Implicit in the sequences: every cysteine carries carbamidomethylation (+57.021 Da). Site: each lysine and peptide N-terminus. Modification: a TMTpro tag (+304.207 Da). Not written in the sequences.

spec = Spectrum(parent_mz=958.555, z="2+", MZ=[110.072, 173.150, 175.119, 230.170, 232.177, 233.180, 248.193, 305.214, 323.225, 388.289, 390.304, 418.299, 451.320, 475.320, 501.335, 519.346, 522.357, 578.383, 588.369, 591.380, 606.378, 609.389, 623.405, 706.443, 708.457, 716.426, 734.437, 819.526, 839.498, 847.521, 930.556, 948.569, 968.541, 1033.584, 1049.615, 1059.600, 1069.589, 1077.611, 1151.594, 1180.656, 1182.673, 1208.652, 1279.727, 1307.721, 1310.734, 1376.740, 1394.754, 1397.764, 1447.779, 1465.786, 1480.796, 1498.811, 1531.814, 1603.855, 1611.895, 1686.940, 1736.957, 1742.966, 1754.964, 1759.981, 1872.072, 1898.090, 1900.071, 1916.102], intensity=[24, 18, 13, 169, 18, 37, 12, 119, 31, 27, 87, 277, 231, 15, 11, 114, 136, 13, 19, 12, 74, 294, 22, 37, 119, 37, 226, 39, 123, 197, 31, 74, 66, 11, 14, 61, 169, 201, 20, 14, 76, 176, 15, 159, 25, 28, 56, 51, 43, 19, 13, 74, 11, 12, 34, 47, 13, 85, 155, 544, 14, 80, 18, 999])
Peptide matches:
- LTSQITEMVSAK 99%
Mods: only the fixed ones | Formula: C71[13C]14H148N16[15N]4O26S | Calculated mass: 1915.0945 Da | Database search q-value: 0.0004 | Protein: Obscurin-like (LOC103049927, A0A9F5IZZ2)
Identified fragments: {"1916.102": "p", "609.389": "y3", "418.299": "b1", "451.320": "y1", "734.437": "b4", "1077.611": "b7", "847.521": "b5", "1208.652": "b8", "1069.589": "y7", "1307.721": "b9", "522.357": "y2", "839.498": "y5", "305.214": "cleaved tag", "708.457": "y4", "519.346": "b2", "390.304": "a1", "1182.673": "y8", "948.569": "b6", "1498.811": "y11", "606.378": "b3", "968.541": "y6", "1059.600": "b7-H2O", "1394.754": "b10", "1397.764": "y10", "1447.779": "b11-H2O", "819.526": "a5", "716.426": "b4-H2O", "706.443": "a4", "930.556": "b6-H2O", "1376.740": "b10-H2O", "1310.734": "y9", "1465.786": "b11", "588.369": "b3-H2O", "1279.727": "a9", "1180.656": "a8", "1049.615": "a7", "1480.796": "y11-H2O", "578.383": "a3", "591.380": "y3-H2O", "501.335": "b2-H2O"}

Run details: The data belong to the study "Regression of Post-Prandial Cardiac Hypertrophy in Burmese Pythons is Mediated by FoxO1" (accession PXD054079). The sample originates from Python bivittatus. Recorded for this sample: material: heart ventricle tissue; mixed: pooled feeding timepoints (TMT multiplex). Digest: trypsin. Acquired on Q Exactive HF-X. Fragment m/z values are singly charged equivalents where a charge could be assigned, and as recorded otherwise.